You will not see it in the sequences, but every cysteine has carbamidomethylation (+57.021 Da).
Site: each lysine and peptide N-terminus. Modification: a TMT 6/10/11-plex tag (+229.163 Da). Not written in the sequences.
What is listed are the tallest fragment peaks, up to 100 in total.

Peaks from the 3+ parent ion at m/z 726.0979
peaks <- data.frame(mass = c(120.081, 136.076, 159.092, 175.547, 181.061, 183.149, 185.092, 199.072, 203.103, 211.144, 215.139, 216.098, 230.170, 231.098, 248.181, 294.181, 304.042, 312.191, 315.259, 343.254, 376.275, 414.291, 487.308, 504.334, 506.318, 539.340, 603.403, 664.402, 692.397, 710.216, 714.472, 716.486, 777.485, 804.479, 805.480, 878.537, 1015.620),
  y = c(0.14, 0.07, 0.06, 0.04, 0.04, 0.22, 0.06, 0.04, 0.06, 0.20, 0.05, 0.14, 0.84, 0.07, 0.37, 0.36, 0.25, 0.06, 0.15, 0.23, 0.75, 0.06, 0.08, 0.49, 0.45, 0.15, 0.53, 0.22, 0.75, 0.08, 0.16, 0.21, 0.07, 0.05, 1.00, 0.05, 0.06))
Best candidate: IYWLPLTESQIVQK (almost certain)
Chemical formula: C98[13C]8H168N20[15N]2O26
Calculated monoisotopic mass: 2175.2709 Da
Share of listed intensity explained: 82%
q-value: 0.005
Protein match: Apoptotic chromatin condensation inducer in the nucleus (Acin1, Q9JIX8)
Location: 1223-1236
Species: Mus musculus
Precursor neutral mass: 2175.272 Da
Termini: one end was not made by the enzyme
Marked peaks: b4+ = 805.480, intact tag = 230.170, y1+ = 376.275, b3+ = 692.397, y3+ = 603.403, y2+ = 504.334, b2+ = 506.318, int(PLT-H2O) = 294.181, b1+ = 343.254, int(LP-CO) = 183.149, a3+ = 664.402, y4+ = 716.486, int(LP) = 211.144, a1+ = 315.259, int(SQ) = 216.098, y2-NH3+ = 487.308, int(TE) = 231.098, imm. Y = 136.076, a4+ = 777.485, b6+ = 1015.620, imm. W = 159.092, int(PLT) = 312.191, int(TE-CO) = 203.103, int(LT) = 215.139

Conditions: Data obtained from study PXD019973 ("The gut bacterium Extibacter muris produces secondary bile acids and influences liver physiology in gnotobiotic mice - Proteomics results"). Biological source: Mus musculus. The protease here was trypsin. Instrument: Q Exactive HF.